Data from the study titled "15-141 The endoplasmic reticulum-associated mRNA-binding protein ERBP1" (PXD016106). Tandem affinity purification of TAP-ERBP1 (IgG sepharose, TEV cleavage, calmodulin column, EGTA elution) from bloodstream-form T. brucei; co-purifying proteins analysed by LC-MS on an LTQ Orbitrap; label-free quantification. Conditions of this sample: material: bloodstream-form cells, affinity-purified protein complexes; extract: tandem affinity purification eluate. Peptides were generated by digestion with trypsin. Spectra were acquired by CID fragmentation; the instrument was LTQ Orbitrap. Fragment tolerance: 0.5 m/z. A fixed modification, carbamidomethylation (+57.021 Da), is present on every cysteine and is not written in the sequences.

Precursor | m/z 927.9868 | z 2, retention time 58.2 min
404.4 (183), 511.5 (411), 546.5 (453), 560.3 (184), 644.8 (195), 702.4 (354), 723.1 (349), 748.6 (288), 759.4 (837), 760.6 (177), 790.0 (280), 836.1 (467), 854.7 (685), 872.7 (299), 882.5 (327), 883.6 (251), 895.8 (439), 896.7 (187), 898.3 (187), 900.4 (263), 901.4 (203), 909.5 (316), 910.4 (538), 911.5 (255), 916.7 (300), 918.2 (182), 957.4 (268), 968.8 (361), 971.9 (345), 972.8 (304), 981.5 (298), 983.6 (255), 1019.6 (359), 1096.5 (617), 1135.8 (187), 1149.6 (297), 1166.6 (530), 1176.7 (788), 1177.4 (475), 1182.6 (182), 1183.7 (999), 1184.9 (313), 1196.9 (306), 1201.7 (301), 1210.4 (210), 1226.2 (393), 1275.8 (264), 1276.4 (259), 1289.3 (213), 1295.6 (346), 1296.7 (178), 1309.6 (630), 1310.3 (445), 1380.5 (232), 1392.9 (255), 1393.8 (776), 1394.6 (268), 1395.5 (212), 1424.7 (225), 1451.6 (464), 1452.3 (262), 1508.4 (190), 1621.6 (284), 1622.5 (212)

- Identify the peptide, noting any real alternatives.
  #1 LGFLEEFM[+15.9949]IGGVAAGLSK (confident, 99%)

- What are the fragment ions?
  404.4 = y4, 546.5 = y6, 702.4 = y8, 759.4 = y9, 872.7 = y10, 1019.6 = y11, 1166.6 = y12, 1295.6 = y13, 1424.7 = y14, 560.3 = b5, 983.6 = b8, 1096.5 = b9, 1309.6 = b12, 1149.6 = y12-17, 1182.6 = a11, 760.6 = y9 isotope, 1296.7 = y13 isotope

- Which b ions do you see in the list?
  b5, b8, b9 and b12.

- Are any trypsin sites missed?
  Missed cleavages: none.

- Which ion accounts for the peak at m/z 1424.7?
  The signal at m/z 1424.7 is annotated y14: the last 14 residues (EEFMIGGVAAGLSK), charge 1+.